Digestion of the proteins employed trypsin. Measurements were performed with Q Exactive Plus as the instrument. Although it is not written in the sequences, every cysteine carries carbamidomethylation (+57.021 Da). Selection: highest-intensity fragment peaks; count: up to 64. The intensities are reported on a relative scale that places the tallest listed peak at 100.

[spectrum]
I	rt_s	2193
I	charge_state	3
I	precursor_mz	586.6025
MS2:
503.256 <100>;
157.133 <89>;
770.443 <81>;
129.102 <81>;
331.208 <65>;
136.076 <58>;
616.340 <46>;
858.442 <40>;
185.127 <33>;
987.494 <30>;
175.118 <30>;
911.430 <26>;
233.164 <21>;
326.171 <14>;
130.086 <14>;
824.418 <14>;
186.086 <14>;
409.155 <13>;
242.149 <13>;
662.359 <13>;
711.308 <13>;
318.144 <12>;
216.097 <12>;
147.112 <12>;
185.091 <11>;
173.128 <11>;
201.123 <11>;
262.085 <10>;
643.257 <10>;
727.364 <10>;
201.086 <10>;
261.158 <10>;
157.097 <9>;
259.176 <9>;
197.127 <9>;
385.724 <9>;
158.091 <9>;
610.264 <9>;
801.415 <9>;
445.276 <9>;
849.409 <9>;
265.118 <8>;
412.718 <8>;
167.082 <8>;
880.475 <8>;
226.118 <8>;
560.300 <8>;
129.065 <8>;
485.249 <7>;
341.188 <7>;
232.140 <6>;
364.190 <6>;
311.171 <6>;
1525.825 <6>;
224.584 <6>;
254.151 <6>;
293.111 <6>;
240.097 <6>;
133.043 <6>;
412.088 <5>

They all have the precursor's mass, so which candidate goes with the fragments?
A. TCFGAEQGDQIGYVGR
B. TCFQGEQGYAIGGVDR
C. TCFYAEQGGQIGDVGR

Which one? C, TCFYAEQGGQIGDVGR. b and y ions that find a matching peak: 5 for A, 5 for B and 10 for C.

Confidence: 0.99
Peak assignments: y5 = 503.26, y3 = 331.21, imm(Y) = 136.08, y6 = 616.34, y9 = 858.44, y1 = 175.12, b3 = 409.16, b2 = 262.09, b5 = 643.26, y1-NH3 = 158.09, y8 = 801.42, y5-H2O = 485.25, y2 = 232.14, y7-NH3^2 = 364.19, imm(C(cam)) = 133.04